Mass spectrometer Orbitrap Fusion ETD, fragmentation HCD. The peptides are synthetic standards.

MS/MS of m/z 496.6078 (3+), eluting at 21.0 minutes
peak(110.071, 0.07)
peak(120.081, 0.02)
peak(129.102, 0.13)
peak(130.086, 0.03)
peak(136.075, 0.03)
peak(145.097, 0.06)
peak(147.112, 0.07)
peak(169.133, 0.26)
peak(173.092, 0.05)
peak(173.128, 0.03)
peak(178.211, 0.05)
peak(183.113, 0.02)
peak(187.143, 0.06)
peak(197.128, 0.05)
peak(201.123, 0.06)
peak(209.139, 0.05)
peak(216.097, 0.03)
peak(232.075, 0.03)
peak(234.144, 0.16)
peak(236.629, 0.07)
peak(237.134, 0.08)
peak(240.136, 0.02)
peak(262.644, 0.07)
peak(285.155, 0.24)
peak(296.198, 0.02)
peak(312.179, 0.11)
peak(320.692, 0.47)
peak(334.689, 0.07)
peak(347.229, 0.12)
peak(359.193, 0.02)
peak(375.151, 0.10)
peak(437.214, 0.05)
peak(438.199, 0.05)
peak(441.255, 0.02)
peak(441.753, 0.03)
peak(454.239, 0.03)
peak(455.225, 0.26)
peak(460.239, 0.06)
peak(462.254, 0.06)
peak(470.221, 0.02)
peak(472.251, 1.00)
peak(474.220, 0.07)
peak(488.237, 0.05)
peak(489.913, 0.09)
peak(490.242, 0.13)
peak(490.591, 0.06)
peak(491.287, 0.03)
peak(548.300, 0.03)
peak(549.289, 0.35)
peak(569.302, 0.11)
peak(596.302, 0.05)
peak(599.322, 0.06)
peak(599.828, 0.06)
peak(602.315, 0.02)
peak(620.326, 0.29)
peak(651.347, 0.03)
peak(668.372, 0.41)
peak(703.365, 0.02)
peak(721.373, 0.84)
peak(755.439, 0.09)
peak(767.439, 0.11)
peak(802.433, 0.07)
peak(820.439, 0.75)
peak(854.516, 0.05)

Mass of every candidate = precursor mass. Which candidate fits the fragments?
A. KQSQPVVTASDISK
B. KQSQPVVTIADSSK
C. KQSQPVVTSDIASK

Choice A (KQSQPVVTASDISK).

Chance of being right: 99%
Assigned peaks: {"120.081": "b2-18(2+)", "129.102": "y1-18", "130.086": "y1-17", "145.097": "internal TA-28", "147.112": "y1", "169.133": "internal PV-28", "173.092": "internal TA", "173.128": "internal VT-28", "183.113": "internal VT-18", "197.128": "internal PV", "201.123": "internal VT", "216.097": "internal QS", "234.144": "y2", "236.629": "b4(2+)", "240.136": "b2-17", "285.155": "b5(2+)", "296.198": "internal PVV", "334.689": "b6(2+)", "347.229": "y3", "359.193": "internal VTAS", "375.151": "internal TASD", "454.239": "b4-18", "455.225": "b4-17", "462.254": "y4", "472.251": "b4", "549.289": "y5", "569.302": "b5", "602.315": "y6-18", "620.326": "y6", "651.347": "b6-17", "668.372": "b6", "703.365": "y7-18", "721.373": "y7", "767.439": "b7", "802.433": "y8-18", "820.439": "y8"}